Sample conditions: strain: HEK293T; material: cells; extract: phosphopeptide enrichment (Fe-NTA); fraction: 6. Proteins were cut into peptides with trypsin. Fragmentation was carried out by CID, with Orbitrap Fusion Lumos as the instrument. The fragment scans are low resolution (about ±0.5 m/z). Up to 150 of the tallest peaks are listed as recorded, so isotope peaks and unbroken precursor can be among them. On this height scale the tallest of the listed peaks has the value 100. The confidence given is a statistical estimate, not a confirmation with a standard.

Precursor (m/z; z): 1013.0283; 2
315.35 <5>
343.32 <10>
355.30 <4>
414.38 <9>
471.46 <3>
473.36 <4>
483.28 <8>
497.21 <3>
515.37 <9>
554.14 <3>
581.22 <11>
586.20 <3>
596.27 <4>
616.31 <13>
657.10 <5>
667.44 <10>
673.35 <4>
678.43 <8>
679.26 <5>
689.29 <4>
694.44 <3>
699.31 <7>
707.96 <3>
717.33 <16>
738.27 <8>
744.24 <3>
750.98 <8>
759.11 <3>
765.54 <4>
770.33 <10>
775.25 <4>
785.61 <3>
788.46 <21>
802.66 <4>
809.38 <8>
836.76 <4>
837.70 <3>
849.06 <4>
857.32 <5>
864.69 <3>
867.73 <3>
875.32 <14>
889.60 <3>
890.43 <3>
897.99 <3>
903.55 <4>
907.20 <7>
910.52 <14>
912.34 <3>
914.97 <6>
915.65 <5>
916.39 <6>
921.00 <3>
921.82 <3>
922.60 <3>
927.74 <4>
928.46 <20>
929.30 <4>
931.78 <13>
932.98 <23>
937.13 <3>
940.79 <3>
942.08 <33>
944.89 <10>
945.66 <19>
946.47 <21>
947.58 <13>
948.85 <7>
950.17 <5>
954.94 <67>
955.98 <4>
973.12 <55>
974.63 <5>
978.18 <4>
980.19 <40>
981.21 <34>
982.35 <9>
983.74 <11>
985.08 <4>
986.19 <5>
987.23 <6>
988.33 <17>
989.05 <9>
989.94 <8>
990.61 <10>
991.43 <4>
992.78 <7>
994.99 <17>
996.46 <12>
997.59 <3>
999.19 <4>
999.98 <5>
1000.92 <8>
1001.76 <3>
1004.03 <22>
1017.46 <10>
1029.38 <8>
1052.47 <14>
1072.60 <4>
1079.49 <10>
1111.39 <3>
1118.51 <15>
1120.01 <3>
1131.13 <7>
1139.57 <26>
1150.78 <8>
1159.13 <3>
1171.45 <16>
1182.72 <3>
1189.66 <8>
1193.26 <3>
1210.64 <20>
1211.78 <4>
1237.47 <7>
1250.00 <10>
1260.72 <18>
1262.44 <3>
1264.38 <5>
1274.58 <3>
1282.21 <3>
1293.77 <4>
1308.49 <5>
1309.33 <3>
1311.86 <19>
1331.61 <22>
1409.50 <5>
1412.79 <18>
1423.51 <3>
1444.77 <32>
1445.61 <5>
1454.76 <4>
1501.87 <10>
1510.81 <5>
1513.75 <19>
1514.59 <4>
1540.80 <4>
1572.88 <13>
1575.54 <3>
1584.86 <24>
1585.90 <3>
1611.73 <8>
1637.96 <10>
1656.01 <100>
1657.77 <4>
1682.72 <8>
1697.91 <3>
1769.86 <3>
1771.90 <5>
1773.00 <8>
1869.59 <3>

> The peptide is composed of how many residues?
19 residues in total.

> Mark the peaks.
b1 343.32, y3-H3PO4 355.30, b2 414.38, y5-H3PO4 483.28, b3-H2O 497.21, b3 515.37, y5 581.22, y6-H3PO4 596.27, b4 616.31, y7-H3PO4 667.44, a5 689.29, b5-H2O 699.31, b5 717.33, b6-H2O 770.33, b6 788.46, y9-H3PO4 809.38, b7 875.32, y10-H3PO4 910.52, b8-H2O 928.46, b8-H2O isotope 929.30, b8 946.47, b8 isotope 947.58, prec-H2O^2+ 1004.03, b9 1017.46, y12-H3PO4 1052.47, y11 1079.49, b10 1118.51, y13-H3PO4 1139.57, b11 1189.66, y14-H3PO4 1210.64, y14-H3PO4 isotope 1211.78, y13 1237.47, b12 1260.72, y14 1308.49, y14 isotope 1309.33, b13 1331.61, y16-H3PO4 1412.79, b14 1444.77, b14 isotope 1445.61, b15 1501.87, y17-H3PO4 1513.75, y17-H3PO4 isotope 1514.59, b16 1572.88, y18-H3PO4 1584.86, y18-H3PO4 isotope 1585.90, y17 1611.73, b17-H3PO4 1656.01, y18 1682.72

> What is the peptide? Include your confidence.
(+229.16)-IATTTASAATAAAIGAT(+79.97)PR (prob. 0.99)

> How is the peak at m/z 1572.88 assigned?
At m/z 1572.88: b16, corresponding to the first 16 residues (IATTTASAATAAAIGA), charge 1+.

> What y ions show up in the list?
y5, y11, y13, y14, y17 and y18.

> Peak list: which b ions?
b1, b2, b3, b4, b5, b6, b7, b8, b9, b10, b11, b12, b13, b14, b15 and b16.

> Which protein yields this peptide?
Nuclear mitotic apparatus protein 1 (NUMA1, Q14980), residues 2090 to 2108.